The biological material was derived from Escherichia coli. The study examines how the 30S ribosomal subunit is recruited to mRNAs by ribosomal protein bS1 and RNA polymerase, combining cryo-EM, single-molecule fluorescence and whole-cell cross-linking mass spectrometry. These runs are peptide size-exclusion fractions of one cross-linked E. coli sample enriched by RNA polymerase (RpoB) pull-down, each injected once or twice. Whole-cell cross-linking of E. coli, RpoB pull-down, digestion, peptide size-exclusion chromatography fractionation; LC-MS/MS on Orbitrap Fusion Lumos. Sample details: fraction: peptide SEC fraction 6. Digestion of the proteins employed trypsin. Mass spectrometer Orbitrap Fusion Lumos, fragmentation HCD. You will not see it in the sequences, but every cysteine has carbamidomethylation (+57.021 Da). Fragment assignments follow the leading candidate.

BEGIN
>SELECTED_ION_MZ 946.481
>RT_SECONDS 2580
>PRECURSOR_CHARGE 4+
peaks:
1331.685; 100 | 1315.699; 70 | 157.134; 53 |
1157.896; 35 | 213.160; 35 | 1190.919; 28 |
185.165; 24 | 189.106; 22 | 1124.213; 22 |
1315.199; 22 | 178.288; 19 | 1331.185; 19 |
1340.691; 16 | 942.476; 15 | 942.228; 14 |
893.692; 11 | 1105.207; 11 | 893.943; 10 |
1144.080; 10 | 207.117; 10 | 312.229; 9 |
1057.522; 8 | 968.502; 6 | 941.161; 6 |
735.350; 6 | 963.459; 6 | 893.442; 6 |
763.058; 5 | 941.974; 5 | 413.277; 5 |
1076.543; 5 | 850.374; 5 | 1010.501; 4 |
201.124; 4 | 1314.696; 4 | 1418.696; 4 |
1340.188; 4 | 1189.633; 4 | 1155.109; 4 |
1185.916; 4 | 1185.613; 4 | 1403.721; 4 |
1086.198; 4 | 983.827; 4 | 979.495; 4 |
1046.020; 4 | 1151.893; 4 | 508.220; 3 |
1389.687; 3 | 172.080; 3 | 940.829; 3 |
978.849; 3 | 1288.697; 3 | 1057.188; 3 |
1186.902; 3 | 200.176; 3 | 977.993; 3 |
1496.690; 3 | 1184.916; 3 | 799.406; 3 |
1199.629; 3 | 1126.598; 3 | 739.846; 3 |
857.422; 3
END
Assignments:
- 508.220: y4
- 735.350: y6 +NL
- 850.374: y7 +D
- 963.459: y8 +L
- 1076.543: y9 +I
- 1189.633: y10 +I
- 1288.697: y11 +V
- 1403.721: y12 +D
- 799.406: y14^2 +GH
- 1418.696: y25^2
- 983.827: y26^3 +I
- 1057.188: y28^3 +GY
- 1086.198: y29^3 +S
- 1105.207: y30^3 +G
- 1124.213: y31^3 +G
- 1157.896: y32^3 +T
- 1190.919: y33^3 +V
- 893.442: y33^4
- 213.160: b2 +VL
- 312.229: b3 +V
- 413.277: b4 +T
- 185.165: a2
- 941.974: precursor-18^4
- 942.228: precursor-17^4
- 893.692: y33^4 isotope
- 893.943: y33^4 2nd isotope
- 942.476: precursor-17^4 isotope
- 1057.522: y28^3 isotope
Proposed peptide: VLVTGGSGYIGSHTCVQLLQN[+0.9840]GHDVIILDNLCNSK
ID confidence: 70%
Observed mass: 3781.895 Da